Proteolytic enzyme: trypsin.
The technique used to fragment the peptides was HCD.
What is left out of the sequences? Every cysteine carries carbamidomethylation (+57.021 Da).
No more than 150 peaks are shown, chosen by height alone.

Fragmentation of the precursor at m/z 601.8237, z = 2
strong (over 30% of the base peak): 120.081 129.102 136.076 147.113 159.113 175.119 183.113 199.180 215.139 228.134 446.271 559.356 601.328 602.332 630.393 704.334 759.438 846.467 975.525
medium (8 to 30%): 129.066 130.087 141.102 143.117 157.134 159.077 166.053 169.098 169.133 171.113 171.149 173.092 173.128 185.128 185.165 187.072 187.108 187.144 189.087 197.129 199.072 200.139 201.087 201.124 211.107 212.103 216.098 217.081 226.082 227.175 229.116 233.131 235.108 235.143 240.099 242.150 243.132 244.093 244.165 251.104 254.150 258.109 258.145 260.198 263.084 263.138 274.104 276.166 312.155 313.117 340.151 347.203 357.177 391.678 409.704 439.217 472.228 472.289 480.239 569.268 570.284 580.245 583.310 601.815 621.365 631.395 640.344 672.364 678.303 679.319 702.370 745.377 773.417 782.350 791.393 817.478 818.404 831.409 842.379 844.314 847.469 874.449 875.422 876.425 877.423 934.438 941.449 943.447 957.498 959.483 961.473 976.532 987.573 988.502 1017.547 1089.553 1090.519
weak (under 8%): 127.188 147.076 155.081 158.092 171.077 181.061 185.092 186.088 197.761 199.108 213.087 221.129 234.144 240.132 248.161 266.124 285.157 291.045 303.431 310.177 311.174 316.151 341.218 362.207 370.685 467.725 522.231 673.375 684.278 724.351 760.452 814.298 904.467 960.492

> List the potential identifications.
LNESEALVTAR
Estimated confidence: probable, 95%

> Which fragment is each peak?
- 158.092: y1-NH3+
- 175.119: y1+
- 200.139: a2+
- 211.107: b2-NH3+
- 228.134: b2+
- 340.151: b3-NH3+
- 347.203: y3+
- 357.177: b3+
- 446.271: y4+
- 559.356: y5+
- 630.393: y6+
- 631.395: y6+ iso1
- 759.438: y7+
- 846.467: y8+
- 847.469: y8+ iso1
- 1089.553: y10+

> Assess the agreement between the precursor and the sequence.
Against the calculated m/z of 601.8224, the error is +2.1 ppm.

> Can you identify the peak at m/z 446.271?
m/z 446.271 is y4+: the last 4 residues (VTAR), charge 1+.